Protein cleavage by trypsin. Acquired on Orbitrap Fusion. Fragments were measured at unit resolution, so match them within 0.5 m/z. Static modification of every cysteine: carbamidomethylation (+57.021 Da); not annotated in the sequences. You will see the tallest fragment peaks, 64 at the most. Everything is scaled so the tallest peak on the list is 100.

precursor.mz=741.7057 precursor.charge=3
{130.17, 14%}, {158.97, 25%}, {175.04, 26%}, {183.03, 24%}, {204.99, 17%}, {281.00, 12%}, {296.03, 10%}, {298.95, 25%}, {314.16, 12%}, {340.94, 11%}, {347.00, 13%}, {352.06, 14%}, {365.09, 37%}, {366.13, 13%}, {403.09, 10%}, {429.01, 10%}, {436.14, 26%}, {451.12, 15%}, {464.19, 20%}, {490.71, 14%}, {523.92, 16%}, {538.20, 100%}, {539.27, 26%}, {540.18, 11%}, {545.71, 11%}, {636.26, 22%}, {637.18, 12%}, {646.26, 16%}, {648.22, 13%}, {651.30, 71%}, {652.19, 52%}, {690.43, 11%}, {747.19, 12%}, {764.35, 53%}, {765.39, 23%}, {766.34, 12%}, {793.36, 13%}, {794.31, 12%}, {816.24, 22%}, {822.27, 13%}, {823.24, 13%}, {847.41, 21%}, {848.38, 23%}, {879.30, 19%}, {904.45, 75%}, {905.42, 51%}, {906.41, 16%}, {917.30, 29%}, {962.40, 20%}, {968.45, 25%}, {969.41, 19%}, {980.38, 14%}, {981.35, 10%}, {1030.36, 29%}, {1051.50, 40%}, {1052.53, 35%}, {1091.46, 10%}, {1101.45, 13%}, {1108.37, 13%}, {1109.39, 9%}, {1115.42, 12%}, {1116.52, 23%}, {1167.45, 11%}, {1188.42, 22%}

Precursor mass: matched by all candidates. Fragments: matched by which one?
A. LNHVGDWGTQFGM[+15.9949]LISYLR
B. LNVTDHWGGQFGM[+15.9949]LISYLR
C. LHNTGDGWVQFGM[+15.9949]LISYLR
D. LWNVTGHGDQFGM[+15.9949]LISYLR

A: LNHVGDWGTQFGM[+15.9949]LISYLR.

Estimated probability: 99%
Fragment matches:
m/z 158.97: imm. W
m/z 175.04: y1
m/z 183.03: b3 2+
m/z 365.09: b3
m/z 366.13: b3 M+1
m/z 451.12: y3
m/z 464.19: b4
m/z 490.71: b9 2+
m/z 538.20: y4
m/z 539.27: y4 M+1
m/z 545.71: b10-H2O 2+
m/z 636.26: b6
m/z 637.18: b6 M+1
m/z 651.30: y5
m/z 764.35: y6
m/z 765.39: y6 M+1
m/z 822.27: b7
m/z 879.30: b8
m/z 962.40: b9-H2O
m/z 968.45: y8
m/z 969.41: y8 M+1
m/z 980.38: b9
m/z 981.35: b9 M+1
m/z 1108.37: b10
m/z 1109.39: b10 M+1
m/z 1115.42: y9